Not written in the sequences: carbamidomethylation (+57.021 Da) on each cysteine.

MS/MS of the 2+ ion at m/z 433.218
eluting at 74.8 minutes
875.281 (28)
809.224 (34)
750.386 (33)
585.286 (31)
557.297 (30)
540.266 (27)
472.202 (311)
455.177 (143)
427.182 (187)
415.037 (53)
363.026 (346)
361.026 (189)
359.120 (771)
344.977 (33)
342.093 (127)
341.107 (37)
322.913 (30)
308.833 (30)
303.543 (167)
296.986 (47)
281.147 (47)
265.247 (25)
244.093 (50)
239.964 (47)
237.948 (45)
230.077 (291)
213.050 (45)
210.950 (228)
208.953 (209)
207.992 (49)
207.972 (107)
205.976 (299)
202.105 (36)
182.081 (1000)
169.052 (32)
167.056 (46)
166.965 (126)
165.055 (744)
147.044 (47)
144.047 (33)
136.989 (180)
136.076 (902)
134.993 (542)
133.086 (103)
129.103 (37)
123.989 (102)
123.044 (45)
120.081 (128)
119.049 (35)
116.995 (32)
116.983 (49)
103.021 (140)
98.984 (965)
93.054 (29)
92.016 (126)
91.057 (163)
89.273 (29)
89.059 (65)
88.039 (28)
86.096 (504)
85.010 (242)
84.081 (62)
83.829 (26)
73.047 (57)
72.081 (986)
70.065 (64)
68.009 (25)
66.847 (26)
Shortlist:
  DNELLVY, 95%
Chemical formula: C39H60N8O14
Explained intensity: 44%
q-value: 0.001
Protein match: Serum amyloid P-component (APCS, P02743)
Protein's organism: Homo sapiens
Neutral mass: 864.421 Da
Stretches of unproven order: D1-N2
Annotation: 72.081 (imm V) | 86.096 (imm L/I) | 88.039 (a1) | 136.076 (imm Y) | 182.081 (y1) | 213.050 (b2-NH3) | 230.077 (b2) | 244.093 (internal NE) | 281.147 (y2) | 341.107 (b3-H2O) | 342.093 (b3-NH3) | 359.120 (b3) | 455.177 (b4-NH3) | 472.202 (b4) | 585.286 (b5)

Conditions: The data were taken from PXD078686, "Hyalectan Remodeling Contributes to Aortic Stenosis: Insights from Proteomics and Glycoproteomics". The sample is from Homo sapiens. Sample conditions: material: aortic valve leaflet; extract: 4 M guanidine hydrochloride extract (core matrisome), deglycosylated. Peptides were generated by digestion with trypsin. Fragment spectra were generated by HCD and measured on Q Exactive HF.